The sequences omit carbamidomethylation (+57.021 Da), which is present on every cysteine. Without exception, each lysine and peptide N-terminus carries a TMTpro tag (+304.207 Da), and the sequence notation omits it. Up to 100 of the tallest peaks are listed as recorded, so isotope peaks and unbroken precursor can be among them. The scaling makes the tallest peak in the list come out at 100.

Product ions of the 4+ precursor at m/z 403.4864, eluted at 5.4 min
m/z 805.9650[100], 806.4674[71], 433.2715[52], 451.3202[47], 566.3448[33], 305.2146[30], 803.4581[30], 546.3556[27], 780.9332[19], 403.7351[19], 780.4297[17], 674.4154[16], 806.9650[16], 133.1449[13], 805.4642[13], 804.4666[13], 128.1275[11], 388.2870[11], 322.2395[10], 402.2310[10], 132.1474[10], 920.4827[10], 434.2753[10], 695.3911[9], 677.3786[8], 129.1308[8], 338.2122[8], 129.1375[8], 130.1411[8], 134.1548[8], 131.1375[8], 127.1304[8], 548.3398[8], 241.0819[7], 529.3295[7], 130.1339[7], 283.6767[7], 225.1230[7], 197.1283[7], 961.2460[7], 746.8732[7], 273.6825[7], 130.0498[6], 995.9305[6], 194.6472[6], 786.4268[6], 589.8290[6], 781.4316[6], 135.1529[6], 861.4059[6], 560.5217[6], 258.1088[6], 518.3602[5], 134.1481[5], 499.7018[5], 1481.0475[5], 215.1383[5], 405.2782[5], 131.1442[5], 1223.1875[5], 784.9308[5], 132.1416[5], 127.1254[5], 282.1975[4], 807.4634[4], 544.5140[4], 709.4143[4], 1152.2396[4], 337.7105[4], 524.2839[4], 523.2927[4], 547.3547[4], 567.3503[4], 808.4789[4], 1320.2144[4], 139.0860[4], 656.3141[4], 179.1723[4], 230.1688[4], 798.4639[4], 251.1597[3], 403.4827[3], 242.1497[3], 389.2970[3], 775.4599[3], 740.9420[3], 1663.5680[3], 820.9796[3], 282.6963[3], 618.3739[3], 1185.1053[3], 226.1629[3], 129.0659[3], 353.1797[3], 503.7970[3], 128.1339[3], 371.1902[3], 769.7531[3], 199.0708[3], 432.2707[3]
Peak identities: 127.1254 -> reporter ion | 127.1304 -> reporter ion | 128.1275 -> reporter ion | 128.1339 -> reporter ion | 129.1308 -> reporter ion | 129.1375 -> reporter ion | 130.1339 -> reporter ion | 130.1411 -> reporter ion | 131.1375 -> reporter ion | 131.1442 -> reporter ion | 132.1416 -> reporter ion | 132.1474 -> reporter ion | 133.1449 -> reporter ion | 134.1481 -> reporter ion | 134.1548 -> reporter ion | 135.1529 -> reporter ion | 226.1629 -> y1²⁺ | 283.6767 -> y2²⁺ | 305.2146 -> whole tag | 353.1797 -> internal-LQE-H2O | 371.1902 -> internal-LQE | 403.4827 -> parent⁴⁺ | 405.2782 -> a1 | 433.2715 -> b1 | 434.2753 -> b1 13C | 451.3202 -> y1 | 518.3602 -> a2 | 524.2839 -> y6-H2O²⁺ | 529.3295 -> b2-NH3 | 546.3556 -> b2 | 547.3547 -> b2 13C | 548.3398 -> y2-H2O | 566.3448 -> y2 | 567.3503 -> y2 13C | 589.8290 -> y7²⁺ | 674.4154 -> b3 | 677.3786 -> y3-H2O | 695.3911 -> y3 | 775.4599 -> a4 | 786.4268 -> b4-NH3 | 803.4581 -> b4 | 804.4666 -> b4 13C | 805.4642 -> b4 13C2 | 805.9650 -> parent²⁺ | 806.4674 -> parent²⁺ 13C | 806.9650 -> parent²⁺ 13C2 | 807.4634 -> parent²⁺ 13C3 | 808.4789 -> y4 | 920.4827 -> y5-NH3
Top hit: QLQELEDK
Reliability: 99%
Mods: only the fixed ones
Elemental formula: C58[13C]14H121N13[15N]4O23
Bond coverage: 7 of 7
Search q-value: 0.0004
From protein: Neurofilament light polypeptide (NEFL, P07196)
Observed mass: 1609.916 Da
Residues the ladder does not order: none

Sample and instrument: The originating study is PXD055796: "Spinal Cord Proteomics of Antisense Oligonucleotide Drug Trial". Species of origin: Homo sapiens. Recorded for this sample: run type: fraction series; material: spinal cord tissue; extract: high-pH reversed-phase peptide fraction; fraction: 58. Proteolysis: trypsin. How were the spectra acquired? On Orbitrap Astral, using HCD.